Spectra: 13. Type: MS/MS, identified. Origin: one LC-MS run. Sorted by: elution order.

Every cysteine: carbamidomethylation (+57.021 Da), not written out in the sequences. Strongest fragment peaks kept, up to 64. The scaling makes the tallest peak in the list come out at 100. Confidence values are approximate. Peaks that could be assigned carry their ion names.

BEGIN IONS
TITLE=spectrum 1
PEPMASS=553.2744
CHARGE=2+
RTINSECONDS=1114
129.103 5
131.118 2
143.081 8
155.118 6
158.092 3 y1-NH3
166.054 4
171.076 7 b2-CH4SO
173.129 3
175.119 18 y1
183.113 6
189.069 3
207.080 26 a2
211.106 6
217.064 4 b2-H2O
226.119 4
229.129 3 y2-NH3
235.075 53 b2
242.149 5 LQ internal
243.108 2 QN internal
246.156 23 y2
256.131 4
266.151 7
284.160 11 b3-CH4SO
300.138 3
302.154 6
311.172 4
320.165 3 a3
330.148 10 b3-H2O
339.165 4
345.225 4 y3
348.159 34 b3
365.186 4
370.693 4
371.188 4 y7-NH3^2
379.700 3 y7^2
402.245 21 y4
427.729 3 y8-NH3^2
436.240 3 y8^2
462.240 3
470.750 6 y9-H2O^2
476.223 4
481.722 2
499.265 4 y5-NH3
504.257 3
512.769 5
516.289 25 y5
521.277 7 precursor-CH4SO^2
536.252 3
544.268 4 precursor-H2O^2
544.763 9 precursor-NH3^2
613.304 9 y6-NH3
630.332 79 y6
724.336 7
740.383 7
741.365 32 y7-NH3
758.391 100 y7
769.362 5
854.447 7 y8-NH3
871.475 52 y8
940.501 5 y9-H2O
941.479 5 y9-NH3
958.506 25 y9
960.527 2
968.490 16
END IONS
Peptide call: M[Oxidation]SLQNNGVAR
Assignment confidence: 99%
Other contenders: none close
PTMs: oxidation on M1 | Protein's organism: Dicentrarchus labrax

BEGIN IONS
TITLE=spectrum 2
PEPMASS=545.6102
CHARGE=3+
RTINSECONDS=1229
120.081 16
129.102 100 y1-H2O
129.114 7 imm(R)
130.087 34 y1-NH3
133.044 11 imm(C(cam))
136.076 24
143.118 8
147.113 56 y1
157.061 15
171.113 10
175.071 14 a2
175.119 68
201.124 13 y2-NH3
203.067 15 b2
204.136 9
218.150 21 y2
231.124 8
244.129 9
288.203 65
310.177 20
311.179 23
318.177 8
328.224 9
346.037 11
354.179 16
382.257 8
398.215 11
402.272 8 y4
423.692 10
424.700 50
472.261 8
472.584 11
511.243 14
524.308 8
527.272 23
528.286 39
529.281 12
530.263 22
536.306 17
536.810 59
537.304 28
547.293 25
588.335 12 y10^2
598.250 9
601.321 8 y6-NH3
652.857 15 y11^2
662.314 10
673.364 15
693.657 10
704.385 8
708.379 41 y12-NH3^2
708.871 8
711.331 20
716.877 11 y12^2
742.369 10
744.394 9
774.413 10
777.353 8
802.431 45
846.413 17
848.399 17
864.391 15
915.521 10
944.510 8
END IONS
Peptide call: SDQELRKCTDLAAK
Assignment confidence: 90%
Other contenders: none close
PTMs: only the fixed ones

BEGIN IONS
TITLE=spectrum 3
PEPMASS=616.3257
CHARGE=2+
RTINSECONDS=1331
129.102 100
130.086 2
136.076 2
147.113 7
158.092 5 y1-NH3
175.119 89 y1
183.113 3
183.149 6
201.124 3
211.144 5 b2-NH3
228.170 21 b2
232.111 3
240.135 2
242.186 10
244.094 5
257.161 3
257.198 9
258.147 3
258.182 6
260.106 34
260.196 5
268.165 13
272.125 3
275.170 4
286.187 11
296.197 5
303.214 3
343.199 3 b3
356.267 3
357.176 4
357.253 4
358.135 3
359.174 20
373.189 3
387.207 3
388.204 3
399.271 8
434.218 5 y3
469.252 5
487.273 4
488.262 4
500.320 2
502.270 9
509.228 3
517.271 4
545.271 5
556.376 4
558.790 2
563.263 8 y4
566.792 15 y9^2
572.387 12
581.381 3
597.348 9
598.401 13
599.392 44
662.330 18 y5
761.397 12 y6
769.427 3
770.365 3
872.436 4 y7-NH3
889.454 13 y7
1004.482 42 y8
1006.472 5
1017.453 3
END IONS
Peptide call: VKDQVVEMQR
Assignment confidence: 99%
Other contenders: none close
PTMs: none | Protein's organism: Dicentrarchus labrax

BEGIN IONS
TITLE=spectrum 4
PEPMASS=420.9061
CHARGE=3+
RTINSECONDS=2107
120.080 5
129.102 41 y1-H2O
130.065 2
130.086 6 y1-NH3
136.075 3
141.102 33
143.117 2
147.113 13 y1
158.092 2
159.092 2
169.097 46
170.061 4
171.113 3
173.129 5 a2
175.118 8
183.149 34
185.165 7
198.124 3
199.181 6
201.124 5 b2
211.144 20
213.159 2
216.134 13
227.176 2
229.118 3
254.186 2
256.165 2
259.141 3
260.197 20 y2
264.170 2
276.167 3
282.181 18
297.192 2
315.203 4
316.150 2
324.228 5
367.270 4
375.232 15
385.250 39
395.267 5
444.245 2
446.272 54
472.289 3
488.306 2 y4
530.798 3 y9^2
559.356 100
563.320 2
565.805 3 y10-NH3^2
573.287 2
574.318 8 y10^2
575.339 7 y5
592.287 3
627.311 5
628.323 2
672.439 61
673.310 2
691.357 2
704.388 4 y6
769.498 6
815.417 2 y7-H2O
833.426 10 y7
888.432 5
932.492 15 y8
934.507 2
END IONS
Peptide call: LSKVEESLDLK
Assignment confidence: 90%
Other contenders: none close
PTMs: none | Protein's organism: Dicentrarchus labrax
Probable second peptide in the scan: APIIAVTR (2+, m/z 420.77): b2 169.097, y1 175.118, y2 276.167, b3 282.181, y3 375.232, b4 395.267, y4 446.272, y5 559.356, y6 672.439, y7 769.498

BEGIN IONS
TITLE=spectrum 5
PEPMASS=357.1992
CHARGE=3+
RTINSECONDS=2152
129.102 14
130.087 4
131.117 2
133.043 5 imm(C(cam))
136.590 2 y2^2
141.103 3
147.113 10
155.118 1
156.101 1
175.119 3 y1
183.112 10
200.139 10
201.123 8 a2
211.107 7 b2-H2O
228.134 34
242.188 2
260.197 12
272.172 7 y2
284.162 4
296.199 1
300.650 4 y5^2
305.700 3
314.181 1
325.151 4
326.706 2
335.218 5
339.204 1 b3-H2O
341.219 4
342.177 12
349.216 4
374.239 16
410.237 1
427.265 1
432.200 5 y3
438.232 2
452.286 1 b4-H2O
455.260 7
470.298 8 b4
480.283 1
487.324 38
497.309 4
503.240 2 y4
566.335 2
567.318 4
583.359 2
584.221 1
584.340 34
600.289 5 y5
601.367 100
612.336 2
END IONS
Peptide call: DIKLPACPR
Assignment confidence: 90%
Other contenders: none close
PTMs: only the fixed ones | Protein's organism: Dicentrarchus labrax

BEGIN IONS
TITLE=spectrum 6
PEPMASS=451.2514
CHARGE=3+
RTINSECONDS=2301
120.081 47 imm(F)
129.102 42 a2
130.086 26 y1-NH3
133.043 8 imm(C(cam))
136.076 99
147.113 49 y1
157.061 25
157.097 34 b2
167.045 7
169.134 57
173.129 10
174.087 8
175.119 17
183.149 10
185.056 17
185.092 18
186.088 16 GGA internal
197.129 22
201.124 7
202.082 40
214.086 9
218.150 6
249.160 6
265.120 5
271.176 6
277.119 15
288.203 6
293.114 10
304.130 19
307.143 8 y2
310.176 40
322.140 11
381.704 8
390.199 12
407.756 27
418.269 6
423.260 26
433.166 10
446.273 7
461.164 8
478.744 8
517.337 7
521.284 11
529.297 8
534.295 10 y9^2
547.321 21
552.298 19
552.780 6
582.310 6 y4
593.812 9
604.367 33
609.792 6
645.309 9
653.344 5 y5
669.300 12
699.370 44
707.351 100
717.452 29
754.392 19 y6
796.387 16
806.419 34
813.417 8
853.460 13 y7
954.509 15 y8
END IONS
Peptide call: VGGALTVTAFKCK
Assignment confidence: 99%
Other contenders: none close
PTMs: only the fixed ones
Probable second peptide in the scan: SPLSVSIAK (2+, m/z 451.27): b2 185.092, y2 218.150, y4 418.269, y5 517.337, y6 604.367, y7 717.452

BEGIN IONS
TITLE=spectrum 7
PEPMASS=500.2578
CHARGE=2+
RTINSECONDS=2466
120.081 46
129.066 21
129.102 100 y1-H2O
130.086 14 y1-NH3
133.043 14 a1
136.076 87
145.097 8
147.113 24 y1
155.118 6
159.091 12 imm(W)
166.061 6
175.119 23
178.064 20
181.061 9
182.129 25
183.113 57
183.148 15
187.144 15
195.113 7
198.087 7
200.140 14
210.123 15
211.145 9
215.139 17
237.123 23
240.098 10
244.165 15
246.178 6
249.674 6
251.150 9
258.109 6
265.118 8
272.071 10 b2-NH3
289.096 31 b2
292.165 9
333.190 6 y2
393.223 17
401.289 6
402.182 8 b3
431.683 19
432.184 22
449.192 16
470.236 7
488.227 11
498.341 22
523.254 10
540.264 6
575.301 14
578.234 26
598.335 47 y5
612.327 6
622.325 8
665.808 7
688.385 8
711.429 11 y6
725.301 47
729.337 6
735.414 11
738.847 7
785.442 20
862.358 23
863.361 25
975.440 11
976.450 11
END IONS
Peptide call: CQLPPAWK
Assignment confidence: 95%
Other contenders: none close
PTMs: only the fixed ones | Protein's organism: Dicentrarchus labrax

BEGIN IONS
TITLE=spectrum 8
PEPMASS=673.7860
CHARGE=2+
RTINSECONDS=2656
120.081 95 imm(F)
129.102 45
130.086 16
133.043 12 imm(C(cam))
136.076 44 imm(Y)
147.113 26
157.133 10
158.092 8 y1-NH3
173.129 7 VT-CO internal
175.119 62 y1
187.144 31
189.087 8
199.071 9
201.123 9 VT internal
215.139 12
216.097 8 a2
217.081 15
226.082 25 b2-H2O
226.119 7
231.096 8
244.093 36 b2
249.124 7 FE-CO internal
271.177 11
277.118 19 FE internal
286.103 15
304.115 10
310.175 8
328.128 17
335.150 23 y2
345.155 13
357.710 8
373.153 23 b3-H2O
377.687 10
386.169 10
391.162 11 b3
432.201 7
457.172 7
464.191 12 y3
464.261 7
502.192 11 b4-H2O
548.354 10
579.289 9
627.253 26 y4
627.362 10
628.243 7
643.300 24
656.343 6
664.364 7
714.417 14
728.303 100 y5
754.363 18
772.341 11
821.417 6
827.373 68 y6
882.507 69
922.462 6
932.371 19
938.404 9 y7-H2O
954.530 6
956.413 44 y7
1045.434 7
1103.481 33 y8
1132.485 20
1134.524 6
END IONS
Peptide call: ENFEVTYECR
Assignment confidence: 99%
Other contenders: none close
PTMs: only the fixed ones | Protein's organism: Dicentrarchus labrax

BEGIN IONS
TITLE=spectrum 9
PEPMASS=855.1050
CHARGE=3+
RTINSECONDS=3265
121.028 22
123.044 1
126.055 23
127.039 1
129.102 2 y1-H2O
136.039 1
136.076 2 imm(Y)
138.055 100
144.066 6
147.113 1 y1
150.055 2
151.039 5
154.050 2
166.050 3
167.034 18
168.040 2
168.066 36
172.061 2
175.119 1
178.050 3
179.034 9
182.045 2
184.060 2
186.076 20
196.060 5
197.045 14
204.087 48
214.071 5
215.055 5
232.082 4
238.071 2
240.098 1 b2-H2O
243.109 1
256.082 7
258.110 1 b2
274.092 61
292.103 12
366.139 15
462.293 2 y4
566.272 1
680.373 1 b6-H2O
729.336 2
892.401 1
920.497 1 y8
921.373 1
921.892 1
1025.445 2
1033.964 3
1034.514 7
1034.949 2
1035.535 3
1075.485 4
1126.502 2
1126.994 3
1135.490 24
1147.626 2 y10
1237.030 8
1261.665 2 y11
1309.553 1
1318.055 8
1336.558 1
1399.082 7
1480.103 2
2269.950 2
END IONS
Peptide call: EQLKQAYNQAQNINTDEITTLK
Assignment confidence: 90%
Other contenders: none close
PTMs: none | Protein's organism: Dicentrarchus labrax

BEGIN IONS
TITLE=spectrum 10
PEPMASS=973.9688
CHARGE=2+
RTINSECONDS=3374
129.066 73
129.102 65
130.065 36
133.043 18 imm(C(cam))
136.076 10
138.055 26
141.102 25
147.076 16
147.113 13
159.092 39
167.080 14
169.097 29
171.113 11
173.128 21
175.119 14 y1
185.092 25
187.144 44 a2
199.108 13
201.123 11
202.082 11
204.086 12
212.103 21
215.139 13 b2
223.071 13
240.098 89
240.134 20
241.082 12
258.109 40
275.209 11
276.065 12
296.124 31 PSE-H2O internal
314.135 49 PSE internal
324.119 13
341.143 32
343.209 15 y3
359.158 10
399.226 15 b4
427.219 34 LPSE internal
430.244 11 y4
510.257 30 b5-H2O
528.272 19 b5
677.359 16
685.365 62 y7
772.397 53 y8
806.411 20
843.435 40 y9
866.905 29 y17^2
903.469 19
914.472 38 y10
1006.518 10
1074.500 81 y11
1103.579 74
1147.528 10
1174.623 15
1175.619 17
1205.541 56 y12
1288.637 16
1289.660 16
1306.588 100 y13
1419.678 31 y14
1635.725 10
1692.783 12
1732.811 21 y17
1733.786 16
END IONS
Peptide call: TLPSEITMCAASPSASPAR
Assignment confidence: 99%
Other contenders: none close
PTMs: only the fixed ones | Protein's organism: Dicentrarchus labrax

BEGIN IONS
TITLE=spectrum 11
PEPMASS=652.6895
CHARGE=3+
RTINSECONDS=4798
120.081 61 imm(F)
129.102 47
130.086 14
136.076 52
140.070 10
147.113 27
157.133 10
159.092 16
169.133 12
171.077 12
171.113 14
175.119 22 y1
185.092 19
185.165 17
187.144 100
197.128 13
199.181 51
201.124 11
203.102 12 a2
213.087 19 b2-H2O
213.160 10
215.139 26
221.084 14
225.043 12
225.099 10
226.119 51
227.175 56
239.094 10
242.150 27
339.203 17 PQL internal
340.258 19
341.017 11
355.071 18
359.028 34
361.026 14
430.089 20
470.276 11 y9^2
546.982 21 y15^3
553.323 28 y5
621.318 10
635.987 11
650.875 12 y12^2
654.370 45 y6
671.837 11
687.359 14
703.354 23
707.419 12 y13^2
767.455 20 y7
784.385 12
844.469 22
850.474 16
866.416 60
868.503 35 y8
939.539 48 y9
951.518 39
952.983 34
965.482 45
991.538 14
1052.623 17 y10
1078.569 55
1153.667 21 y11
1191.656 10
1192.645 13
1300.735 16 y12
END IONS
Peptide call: ETSPQLFTIATLTGHAIR
Assignment confidence: 99%
Other contenders: none close
PTMs: none | Protein's organism: Dicentrarchus labrax

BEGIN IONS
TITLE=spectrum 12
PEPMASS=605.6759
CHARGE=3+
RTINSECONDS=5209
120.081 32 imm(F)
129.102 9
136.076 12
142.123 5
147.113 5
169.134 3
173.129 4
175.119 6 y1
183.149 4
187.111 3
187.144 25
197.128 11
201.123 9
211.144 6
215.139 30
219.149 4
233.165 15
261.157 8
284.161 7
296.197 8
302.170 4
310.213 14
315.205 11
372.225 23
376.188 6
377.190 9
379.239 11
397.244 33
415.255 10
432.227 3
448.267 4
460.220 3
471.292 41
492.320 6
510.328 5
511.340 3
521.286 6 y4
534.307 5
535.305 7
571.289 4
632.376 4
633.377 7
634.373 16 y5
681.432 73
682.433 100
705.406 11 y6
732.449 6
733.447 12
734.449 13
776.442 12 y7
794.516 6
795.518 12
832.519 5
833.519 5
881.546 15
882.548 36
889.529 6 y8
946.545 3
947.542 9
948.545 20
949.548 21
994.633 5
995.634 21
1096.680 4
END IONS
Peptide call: QPATTLSVQLAAIQAFR
Assignment confidence: 90%
Other contenders: none close
PTMs: none | Protein's organism: Dicentrarchus labrax
Probable second peptide in the scan: LTISIPLPLGGK (2+, m/z 604.88): y1 147.113, b2 215.139, y3 261.157, b4 415.255, y5 471.292, y7 681.432, y8 794.516, y9 881.546, y10 994.633

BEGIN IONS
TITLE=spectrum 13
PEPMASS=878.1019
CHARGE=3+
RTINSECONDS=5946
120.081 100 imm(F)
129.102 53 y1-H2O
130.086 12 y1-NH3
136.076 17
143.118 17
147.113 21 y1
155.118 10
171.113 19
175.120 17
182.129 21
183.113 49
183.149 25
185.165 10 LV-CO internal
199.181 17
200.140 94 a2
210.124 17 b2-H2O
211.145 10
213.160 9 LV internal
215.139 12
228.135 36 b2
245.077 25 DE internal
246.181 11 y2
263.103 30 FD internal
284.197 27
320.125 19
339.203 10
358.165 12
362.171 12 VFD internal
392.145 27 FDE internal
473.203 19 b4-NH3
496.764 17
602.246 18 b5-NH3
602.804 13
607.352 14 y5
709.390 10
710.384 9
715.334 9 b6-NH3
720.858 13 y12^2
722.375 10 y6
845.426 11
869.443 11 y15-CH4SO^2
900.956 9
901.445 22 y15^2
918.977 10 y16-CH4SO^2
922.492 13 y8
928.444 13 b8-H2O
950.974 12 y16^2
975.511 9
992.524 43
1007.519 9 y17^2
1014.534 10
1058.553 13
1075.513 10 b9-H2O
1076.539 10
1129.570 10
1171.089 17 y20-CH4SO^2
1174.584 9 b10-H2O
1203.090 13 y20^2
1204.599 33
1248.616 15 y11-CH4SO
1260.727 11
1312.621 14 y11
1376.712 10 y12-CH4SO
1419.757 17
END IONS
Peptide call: QVFDELVDFVKNM[Oxidation]ESLDTM[Oxidation]LVK
Assignment confidence: 99%
Other contenders: none close
PTMs: oxidation on M13 and oxidation on M19 | Protein's organism: Dicentrarchus labrax

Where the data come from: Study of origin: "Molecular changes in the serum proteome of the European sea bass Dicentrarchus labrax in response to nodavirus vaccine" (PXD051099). Organism(s): Dicentrarchus labrax. Sample conditions: material: blood serum. Enzymatic digestion was performed using trypsin. The data come from Orbitrap Exploris 480.